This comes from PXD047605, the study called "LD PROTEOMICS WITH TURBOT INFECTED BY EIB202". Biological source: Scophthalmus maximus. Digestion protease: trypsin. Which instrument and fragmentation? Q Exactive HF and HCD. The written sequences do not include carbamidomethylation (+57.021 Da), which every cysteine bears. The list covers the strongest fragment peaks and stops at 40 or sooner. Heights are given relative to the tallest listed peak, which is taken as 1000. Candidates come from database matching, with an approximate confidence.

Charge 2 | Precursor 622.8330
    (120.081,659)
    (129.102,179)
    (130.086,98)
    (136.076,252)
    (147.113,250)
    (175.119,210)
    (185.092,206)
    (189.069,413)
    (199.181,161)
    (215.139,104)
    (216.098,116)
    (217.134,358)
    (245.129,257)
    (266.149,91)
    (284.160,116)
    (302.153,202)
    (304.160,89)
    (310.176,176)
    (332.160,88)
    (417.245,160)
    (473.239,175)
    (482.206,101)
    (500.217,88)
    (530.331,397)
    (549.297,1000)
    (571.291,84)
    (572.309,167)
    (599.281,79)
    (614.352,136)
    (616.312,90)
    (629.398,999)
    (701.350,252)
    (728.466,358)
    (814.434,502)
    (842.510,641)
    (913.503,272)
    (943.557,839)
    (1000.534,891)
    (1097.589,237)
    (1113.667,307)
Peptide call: FPSVLEVYYK
P(correct): 0.99
PTMs: none
Elemental formula: C62H89N11O16
Monoisotopic mass: 1243.6489 Da
Precursor mass error: +2.1 ppm
Share of listed intensity explained: 53%
Cleavages seen: 9 of 9
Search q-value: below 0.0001
Stretches of unproven order: none
Fragment ions: 147.113: y1 | 310.176: y2 | 473.239: y3 | 572.309: y4 | 701.350: y5 | 814.434: y6 | 913.503: y7 | 1000.534: y8 | 1097.589: y9 | 549.297: y9++ | 245.129: b2 | 332.160: b3 | 129.102: y1-H2O | 130.086: y1-NH3 | 217.134: a2 | 185.092: internal PS | 266.149: internal PSV-H2O | 284.160: internal PSV | 120.081: immonium F | 136.076: immonium Y
Apparently also in the isolation window: MGLTNVVLLER [z=2] - 175.119: y1 | 189.069: b2 | 302.153: b3 | 304.160: y2 | 417.245: y3 | 530.331: y4 | 616.312: b6 | 629.398: y5 | 728.466: y6 | 842.510: y7 | 943.557: y8 | 1113.667: y10